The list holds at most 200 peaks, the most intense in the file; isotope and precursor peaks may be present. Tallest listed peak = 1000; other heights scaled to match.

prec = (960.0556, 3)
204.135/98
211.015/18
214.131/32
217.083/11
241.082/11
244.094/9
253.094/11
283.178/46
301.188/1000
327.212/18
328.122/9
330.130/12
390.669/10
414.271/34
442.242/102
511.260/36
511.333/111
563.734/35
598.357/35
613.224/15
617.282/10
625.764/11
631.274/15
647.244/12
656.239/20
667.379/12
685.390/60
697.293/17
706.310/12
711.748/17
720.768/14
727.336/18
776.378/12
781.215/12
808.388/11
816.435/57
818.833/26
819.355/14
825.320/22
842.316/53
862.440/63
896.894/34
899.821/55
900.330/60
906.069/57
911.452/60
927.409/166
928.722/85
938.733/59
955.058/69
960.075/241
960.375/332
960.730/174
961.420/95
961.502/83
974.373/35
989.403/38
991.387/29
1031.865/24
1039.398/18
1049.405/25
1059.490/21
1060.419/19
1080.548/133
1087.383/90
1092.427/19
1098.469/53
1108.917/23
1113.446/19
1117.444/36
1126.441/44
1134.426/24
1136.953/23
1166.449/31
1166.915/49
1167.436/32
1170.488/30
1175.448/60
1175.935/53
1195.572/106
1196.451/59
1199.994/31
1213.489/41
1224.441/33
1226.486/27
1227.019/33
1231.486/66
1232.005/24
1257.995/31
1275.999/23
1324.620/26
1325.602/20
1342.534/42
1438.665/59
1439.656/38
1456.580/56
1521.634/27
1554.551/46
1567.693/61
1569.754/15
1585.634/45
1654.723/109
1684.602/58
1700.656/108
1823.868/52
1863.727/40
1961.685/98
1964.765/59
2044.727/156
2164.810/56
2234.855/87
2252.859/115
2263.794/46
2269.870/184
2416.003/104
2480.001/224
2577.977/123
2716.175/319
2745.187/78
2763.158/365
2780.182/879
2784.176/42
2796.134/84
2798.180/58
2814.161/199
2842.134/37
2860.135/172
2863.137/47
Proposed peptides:
#1 GRLDSS(ph)EM(ox)DHSENEDYTMSSPLPGK	low, 50%
#2 GRLDS(ph)SEM(ox)DHSENEDYTMSSPLPGK	low, 50%
Protein: Sister chromatid cohesion protein PDS5 homolog B (PDS5B, Q9NTI5); Residues: 1172-1196; Taxon: Homo sapiens; Measured neutral mass: 2877.145 Da
Peaks accounted for, taking the likeliest candidate:
ion	m/z
y3	301.188
b22-H3PO4	2480.001
b20-H3PO4	2269.870
precursor-H3PO4 3+	927.409
b17-H2O	2044.727
y10	1080.548
b22	2577.977
y5	511.333
y15	1654.723
b15-H3PO4	1700.656
y11	1195.572
b4	442.242
y2	204.135
b16	1961.685
b9	1087.383
y14	1567.693
b15 2+ M+1	900.330
y7	685.390
y20 2+	1175.448
a10	1196.451
y13	1438.665
precursor-CH4SO 3+	938.733
b17-H3PO4	1964.765
y8	816.435
b13-H3PO4	1456.580
b15 2+	899.821
b14 2+	842.316
b20-NH3 2+	1175.935
y20-NH3 2+	1166.915
y3-H2O	283.178
b13	1554.551
b19-NH3	2263.794
b14-H3PO4	1585.634
b10-H3PO4	1126.441
b12-H3PO4	1342.534
b11-H3PO4	1213.489
b16-H3PO4	1863.727
y13 M+1	1439.656
b9-H3PO4	989.403
b5-H2O	511.260
y6	598.357
b10-H3PO4 2+	563.734
y4	414.271
b10	1224.441
b2	214.131
y20-H2O 2+	1166.449
y12	1324.620
b17 2+	1031.865
b7	825.320
b11 2+	656.239
b7-H3PO4	727.336
b3	327.212
b12-H2O 2+	711.748
y15-NH3 2+	819.355
b12 2+	720.768
y7-H2O	667.379
b11-H2O 2+	647.244
SE internal	217.083
DH internal	253.094
EN internal	244.094

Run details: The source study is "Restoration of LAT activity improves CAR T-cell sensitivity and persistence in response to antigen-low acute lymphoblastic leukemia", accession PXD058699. Organism: Homo sapiens. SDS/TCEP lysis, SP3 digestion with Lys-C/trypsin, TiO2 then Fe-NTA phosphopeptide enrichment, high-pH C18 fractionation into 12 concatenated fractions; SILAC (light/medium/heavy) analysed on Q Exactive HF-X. The digest was prepared with trypsin. Acquisition instrument: Q Exactive HF-X. Fragment m/z values are singly charged equivalents where a charge could be assigned, and as recorded otherwise.